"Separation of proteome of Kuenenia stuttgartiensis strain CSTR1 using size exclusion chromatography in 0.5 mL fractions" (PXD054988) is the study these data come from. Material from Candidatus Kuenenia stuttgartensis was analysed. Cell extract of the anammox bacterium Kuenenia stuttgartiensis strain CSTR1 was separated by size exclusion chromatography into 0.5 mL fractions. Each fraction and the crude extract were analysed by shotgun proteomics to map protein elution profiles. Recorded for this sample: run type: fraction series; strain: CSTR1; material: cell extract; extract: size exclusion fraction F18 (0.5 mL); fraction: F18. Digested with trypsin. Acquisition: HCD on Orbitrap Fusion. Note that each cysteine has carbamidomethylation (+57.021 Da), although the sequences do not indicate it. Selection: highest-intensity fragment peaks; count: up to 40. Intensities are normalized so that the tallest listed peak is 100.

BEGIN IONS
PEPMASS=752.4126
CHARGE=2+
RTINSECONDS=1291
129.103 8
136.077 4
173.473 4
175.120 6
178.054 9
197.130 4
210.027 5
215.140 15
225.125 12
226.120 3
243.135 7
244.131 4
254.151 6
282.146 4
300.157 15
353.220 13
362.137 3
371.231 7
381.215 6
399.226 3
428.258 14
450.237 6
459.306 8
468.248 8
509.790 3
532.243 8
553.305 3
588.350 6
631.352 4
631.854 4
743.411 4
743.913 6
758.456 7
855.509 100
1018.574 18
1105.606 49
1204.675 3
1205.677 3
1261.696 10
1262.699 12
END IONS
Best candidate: ELGVSYPGIEGVKR (prob. 99%)
Chemical formula: C67H110N18O21
Calculated monoisotopic mass: 1502.8093 Da
Error: +0.9 ppm
Matched intensity: 84%
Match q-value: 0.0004
Protein: Putative dTDP-glucose 4,6-dehydratase (spcE, Q1Q652)
Residues: 294-307
Protein's organism: Kuenenia stuttgartiensis
Precursor neutral mass: 1502.811 Da
Order not shown by the fragments: E1-L2, G8-I9, G11-K13
What each peak is:
136.077: immonium Y
175.120: y1
215.140: a2
225.125: b2-H2O
226.120: int GVS-H2O
243.135: b2
244.131: int GVS
282.146: b3-H2O
300.157: b3
371.231: a4
381.215: b4-H2O
399.226: b4
428.258: y8 2+
459.306: y4
468.248: b5-H2O
509.790: y9 2+
553.305: y10 2+
588.350: y5
631.352: y12 2+
631.854: y12 2+ isotope
743.411: precursor-H2O 2+
743.913: precursor-H2O 2+ isotope
758.456: y7
855.509: y8
1018.574: y9
1105.606: y10
1204.675: y11
1205.677: y11 isotope
1261.696: y12
1262.699: y12 isotope